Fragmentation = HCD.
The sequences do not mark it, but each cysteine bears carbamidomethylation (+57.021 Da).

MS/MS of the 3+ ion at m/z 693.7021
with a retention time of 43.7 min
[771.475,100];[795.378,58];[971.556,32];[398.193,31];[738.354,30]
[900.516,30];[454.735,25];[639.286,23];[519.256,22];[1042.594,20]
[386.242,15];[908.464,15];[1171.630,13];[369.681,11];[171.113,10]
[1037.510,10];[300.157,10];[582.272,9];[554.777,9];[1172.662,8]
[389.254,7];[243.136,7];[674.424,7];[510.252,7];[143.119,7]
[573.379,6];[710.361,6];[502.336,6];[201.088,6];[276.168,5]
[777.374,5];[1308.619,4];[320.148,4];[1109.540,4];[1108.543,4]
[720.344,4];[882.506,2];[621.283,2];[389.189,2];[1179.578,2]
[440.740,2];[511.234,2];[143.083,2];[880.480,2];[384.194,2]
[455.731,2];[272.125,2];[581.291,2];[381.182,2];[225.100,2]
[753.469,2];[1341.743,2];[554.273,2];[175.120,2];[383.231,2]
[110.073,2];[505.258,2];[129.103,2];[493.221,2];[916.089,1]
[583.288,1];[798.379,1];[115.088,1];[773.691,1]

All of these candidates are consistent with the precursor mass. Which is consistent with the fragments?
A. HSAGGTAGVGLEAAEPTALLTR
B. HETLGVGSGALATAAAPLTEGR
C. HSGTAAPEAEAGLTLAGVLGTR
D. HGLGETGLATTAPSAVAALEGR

A

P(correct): 99%
Fragment annotation: 771.475 = y7+; 795.378 = b10+; 971.556 = y9+; 398.193 = b10++; 738.354 = b9+; 900.516 = y8+; 454.735 = b11++; 639.286 = b8+; 519.256 = b12++; 1042.594 = y10+; 386.242 = y7++; 908.464 = b11+; 1171.630 = y11+; 369.681 = b9++; 171.113 = int(GL); 1037.510 = b12+; 300.157 = int(GLE); 582.272 = b7+; 554.777 = b13++; 389.254 = y3+; 243.136 = int(LE); 674.424 = y6+; 510.252 = b12-H2O++; 143.119 = int(GL-CO); 573.379 = y5+; 710.361 = a9+; 502.336 = y4+; 201.088 = int(EA); 276.168 = y2+; 777.374 = b10-H2O+; 1308.619 = b15+; 320.148 = b8++; 1109.540 = b13+ iso1; 1108.543 = b13+; 720.344 = b9-H2O+; 882.506 = y8-H2O+; 621.283 = b8-H2O+; 389.189 = b10-H2O++; 1179.578 = b14+; 511.234 = b6+; 143.083 = int(AA); 272.125 = int(EAA); 581.291 = b14-H2O++; 225.100 = b2+; 753.469 = y7-H2O+; 1341.743 = y13+; 554.273 = a7+; 175.120 = y1+; 383.231 = int(PTAL); 110.073 = H immonium; 493.221 = b6-H2O+; 115.088 = int(AA-CO)